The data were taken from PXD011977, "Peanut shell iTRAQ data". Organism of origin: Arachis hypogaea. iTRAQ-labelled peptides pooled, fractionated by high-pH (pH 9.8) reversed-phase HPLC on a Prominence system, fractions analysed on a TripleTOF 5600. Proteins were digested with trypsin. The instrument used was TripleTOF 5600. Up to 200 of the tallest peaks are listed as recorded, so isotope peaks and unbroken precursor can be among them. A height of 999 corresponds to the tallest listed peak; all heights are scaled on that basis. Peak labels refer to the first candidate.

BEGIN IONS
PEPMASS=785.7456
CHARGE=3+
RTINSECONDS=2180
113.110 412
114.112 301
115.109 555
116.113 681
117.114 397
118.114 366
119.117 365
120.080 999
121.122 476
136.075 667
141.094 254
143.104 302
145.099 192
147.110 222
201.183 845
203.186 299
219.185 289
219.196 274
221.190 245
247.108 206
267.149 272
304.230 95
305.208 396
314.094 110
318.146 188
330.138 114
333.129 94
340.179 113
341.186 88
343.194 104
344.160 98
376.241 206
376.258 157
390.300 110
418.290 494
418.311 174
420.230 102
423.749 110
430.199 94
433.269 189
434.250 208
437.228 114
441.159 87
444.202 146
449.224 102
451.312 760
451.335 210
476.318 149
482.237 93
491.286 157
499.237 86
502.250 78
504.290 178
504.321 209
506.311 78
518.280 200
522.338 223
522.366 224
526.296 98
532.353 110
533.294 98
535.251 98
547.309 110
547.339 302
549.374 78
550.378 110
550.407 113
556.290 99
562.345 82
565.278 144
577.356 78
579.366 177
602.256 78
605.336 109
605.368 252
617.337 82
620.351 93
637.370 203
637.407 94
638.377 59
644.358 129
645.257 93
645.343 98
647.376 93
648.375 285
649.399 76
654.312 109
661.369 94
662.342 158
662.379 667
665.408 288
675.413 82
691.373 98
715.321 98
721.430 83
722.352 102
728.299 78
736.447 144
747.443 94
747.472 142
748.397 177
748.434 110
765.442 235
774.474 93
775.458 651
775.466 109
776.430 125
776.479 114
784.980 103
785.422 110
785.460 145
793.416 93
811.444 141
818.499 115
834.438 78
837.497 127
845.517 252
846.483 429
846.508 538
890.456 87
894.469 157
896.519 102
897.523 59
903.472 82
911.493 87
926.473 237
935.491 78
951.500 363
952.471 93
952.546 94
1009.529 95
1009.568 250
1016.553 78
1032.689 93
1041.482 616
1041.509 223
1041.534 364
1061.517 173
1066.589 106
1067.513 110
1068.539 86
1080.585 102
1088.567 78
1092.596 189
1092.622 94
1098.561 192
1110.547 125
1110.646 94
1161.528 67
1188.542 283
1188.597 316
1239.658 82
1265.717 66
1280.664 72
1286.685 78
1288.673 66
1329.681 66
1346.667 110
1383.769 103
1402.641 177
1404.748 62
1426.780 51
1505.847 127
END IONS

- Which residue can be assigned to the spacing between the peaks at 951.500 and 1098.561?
  Taking the difference yields 147.061, in agreement with phenylalanine (F), residue mass 147.068.

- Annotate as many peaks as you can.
  y1+ +K(+304.21) at 451.312; y3+ +DA at 637.370; y4+ +Q at 765.442; y5+ +E at 894.469; y6+ +G at 951.500; y7+ +F at 1098.561; y9+ +TF at 1346.667; y14++ at 926.473; b1+ +(+304.21)-A at 376.241; b2+ +G at 433.269; b5+ +ATG at 662.379; b6+ +L at 775.458; b7+ +A at 846.508; b8+ +Y at 1009.568; b11+ +TFF at 1404.748; y3-NH3+ at 620.351; y4-NH3+ at 748.397; y9-NH3+ at 1329.681; b5-H2O+ at 644.358; b9-H2O+ at 1092.596; b10-H2O+ at 1239.658; a3+ at 476.318; a7+ at 818.499; int. ATGL at 343.194; imm(Y) at 136.075; reporter at 113.110; reporter at 114.112; reporter at 115.109; reporter at 116.113; reporter at 117.114; reporter at 118.114; reporter at 119.117; reporter at 121.122; y3+ M+1 at 638.377

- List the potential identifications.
  (+304.21)-AGATGLAYTFFGEQDAK(+304.21)
Estimated probability: 99%

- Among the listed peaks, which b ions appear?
  b1, b2, b5, b6, b7, b8 and b11.

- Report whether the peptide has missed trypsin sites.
  No, none.

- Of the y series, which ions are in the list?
  y1, y3, y4, y5, y6, y7, y9 and y14.

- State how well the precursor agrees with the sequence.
  Expected m/z 785.7529; deviation -9.3 ppm.